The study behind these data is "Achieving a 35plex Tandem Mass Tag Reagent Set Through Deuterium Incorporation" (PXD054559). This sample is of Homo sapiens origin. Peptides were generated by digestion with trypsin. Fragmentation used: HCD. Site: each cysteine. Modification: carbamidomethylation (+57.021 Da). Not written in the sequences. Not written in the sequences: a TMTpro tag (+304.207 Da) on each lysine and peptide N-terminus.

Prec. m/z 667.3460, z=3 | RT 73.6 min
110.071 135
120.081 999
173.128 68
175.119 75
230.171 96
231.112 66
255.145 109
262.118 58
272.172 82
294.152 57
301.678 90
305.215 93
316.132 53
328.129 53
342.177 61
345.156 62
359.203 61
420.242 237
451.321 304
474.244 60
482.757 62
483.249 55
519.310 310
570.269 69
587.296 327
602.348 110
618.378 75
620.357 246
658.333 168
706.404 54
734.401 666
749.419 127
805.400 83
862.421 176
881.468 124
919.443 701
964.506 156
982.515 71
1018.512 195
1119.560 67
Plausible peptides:
1. DVTNFTVGGFAPMSPR, probability 99%
Mods: only the fixed ones | Molecular formula: C83[13C]7H139N21[15N]2O26S | Calculated monoisotopic mass: 1999.0158 Da | Bonds covered: 14 of 15 | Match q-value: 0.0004 | Protein: Transcription elongation factor SPT5 (SUPT5H, O00267) | Order not fixed by the main ion series: P12-M13
Peak assignments: y1 +R (175.12), y2 +P (272.17), y3 +S (359.20), y5 +PM (587.30), y5²⁺ (294.15), y6 +A (658.33), y7 +F (805.40), y8 +G (862.42), y9 +G (919.44), y10 +V (1018.51), y11 +T (1119.56), b1 +D (420.24), b2 +V (519.31), b3 +T (620.36), b4 +N (734.40), b5 +F (881.47), b6 +T (982.52), y2-NH3 (255.15), y3-NH3 (342.18), y5-NH3 (570.27), b3-H2O (602.35), b6-H2O (964.51), a4 (706.40), internal NF (262.12), internal PMS (316.13), F immonium (120.08), cleaved tag (305.22)